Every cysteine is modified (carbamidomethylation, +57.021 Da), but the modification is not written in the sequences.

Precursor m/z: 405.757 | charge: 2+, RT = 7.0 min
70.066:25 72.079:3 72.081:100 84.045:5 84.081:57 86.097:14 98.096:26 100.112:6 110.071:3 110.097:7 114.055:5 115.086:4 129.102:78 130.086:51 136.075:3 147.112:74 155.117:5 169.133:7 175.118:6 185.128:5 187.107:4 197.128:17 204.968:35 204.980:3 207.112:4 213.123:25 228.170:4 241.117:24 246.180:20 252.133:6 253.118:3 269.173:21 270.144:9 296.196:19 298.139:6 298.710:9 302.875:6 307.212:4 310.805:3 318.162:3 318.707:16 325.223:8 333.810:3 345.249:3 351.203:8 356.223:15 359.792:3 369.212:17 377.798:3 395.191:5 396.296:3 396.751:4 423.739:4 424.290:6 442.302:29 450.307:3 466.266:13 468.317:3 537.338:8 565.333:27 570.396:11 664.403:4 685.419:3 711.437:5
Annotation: no ion series assigned
Peptide call: no peptide assigned
Precursor neutral mass: 809.499 Da

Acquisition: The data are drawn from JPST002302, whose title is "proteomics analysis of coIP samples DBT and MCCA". The sample material stems from Mus musculus. Sample details: genotype: wild type; treatment: IgG control pull-down. enzyme=trypsin. Instrument: Q Exactive (fragmentation by HCD).